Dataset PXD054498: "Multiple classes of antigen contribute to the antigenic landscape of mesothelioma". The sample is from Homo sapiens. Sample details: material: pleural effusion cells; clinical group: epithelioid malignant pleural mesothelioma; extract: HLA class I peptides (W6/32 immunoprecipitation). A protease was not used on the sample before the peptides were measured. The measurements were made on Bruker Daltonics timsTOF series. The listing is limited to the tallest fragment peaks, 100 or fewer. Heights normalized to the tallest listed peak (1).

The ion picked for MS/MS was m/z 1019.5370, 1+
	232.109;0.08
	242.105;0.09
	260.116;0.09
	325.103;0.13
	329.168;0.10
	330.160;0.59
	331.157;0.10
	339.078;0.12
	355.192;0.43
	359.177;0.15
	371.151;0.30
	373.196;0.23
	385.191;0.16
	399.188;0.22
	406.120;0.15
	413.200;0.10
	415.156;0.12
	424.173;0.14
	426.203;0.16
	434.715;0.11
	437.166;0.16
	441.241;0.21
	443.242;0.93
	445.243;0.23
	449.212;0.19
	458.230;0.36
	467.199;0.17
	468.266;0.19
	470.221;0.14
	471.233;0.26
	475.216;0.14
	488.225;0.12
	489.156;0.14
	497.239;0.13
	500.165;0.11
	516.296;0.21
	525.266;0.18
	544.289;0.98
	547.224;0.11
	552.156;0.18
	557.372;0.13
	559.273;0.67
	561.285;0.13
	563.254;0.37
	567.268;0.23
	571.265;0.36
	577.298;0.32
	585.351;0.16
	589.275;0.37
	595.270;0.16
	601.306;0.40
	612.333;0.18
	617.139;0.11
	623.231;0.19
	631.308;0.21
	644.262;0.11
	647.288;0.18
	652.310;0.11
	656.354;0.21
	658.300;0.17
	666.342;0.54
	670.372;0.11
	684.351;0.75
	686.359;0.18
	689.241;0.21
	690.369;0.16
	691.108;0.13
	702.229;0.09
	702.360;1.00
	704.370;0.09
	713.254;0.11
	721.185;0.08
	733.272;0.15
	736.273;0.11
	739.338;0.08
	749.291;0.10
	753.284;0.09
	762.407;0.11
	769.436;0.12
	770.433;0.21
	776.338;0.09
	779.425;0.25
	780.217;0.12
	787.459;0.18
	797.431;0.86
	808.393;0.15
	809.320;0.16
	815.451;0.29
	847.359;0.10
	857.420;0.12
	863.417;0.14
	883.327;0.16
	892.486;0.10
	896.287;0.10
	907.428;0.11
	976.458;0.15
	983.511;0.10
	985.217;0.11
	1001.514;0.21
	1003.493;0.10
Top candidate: TEVITGTLW (very high, 99%)
Modified residues: none
Molecular formula: C47H74N10O15
Calculated mass: 1018.5335 Da
Precursor mass error: -3.7 ppm
Bond coverage: 6 of 8
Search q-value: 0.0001
Protein: Catenin delta-1 (CTNND1, O60716)
Location: 469-477
Protein's organism: Homo sapiens
Neutral mass: 1018.530 Da
Order not fixed by the main ion series: T1-V3
Marked peaks:
b7	702.360
b5	544.289
b4	443.242
b8-H2O	797.431
b7-H2O	684.351
y5-H2O	559.273
b3	330.160
b6	601.306
y4-H2O	458.230
y5	577.298
b8	815.451
int. ITGT	373.196
a5	516.296
precursor-H2O	1001.514
y6	690.369
int. TGT	260.116
int. TGT-H2O	242.105